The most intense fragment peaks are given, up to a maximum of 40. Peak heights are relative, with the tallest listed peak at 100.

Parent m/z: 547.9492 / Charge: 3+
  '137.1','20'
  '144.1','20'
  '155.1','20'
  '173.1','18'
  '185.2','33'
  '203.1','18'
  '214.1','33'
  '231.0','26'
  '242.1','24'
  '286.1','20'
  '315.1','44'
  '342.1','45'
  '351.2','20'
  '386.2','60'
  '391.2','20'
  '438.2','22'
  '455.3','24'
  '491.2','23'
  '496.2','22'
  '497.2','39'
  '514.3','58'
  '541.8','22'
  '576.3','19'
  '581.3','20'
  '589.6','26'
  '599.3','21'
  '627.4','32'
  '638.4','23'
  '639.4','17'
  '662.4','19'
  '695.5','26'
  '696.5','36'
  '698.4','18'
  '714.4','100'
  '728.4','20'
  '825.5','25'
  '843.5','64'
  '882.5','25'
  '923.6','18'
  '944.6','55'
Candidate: VNQIGSVTESLQAC(cam)K(+8) - 70%; or VNQIGSVTESIQAC(cam)K(+8) - 30%
I/L variants: identical fragment masses.
Observed mass: 1640.826 Da
Peak annotations, taking the likeliest candidate:
137.1	y1-H2O
155.1	y1
214.1	b2
315.1	y2
342.1	b3
386.2	y3
391.2	b8-H2O²⁺
438.2	b4-NH3
455.3	b4
496.2	y4-H2O
514.3	y4
581.3	b6-H2O
599.3	b6
627.4	y5
698.4	b7
714.4	y6
825.5	y7-H2O
843.5	y7
944.6	y8

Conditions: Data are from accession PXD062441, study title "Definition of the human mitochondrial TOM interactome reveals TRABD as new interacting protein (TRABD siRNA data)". Organism: Homo sapiens. Conditions of this sample: strain: HEK293 Flp-In T-REx; material: whole cell lysate; medium: SILAC DMEM high glucose with 10% dialyzed FBS; time: 72 h after siRNA transfection; silac mix: TRABD siRNA versus non-targeting siRNA. Cleavage enzyme: trypsin. Measured on Orbitrap Ascend (HCD). Fragment masses are of low resolution, good to about 0.5 m/z.